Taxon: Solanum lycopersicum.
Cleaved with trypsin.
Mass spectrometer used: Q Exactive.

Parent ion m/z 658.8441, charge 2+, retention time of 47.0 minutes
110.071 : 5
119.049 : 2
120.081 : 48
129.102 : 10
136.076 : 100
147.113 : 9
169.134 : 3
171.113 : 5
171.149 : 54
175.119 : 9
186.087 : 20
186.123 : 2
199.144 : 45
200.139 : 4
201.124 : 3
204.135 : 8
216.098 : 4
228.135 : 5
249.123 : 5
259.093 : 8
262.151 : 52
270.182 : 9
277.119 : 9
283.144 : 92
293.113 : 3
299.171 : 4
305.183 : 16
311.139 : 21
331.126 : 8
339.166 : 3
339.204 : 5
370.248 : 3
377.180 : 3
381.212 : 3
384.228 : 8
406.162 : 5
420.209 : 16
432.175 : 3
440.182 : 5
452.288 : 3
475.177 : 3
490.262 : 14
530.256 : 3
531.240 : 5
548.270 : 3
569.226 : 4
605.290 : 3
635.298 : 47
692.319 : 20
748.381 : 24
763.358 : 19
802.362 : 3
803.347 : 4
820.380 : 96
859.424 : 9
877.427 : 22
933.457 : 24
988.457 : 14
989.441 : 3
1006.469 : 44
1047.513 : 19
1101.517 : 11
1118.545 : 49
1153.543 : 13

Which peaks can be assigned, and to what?
129.102 (y1-H2O), 147.113 (y1), 171.149 (a2), 199.144 (b2), 270.182 (b3), 299.171 (int ANL), 384.228 (b4), 635.298 (y5), 802.362 (y7-H2O), 803.347 (y7-NH3), 820.380 (y7), 933.457 (y8), 1047.513 (y9), 1101.517 (y10-NH3), 1118.545 (y10), 1153.543 (b11-NH3)

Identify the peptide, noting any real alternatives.
VVANLANEIDMK
Confidence: high
Looks chimeric with: YFEEISQDTGK/2 at m/z 658.80, with 204.135 (y2), 305.183 (y3), 311.139 (b2), 420.209 (y4), 440.182 (b3), 548.270 (y5), 569.226 (b4), 748.381 (y7), 877.427 (y8), 1006.469 (y9)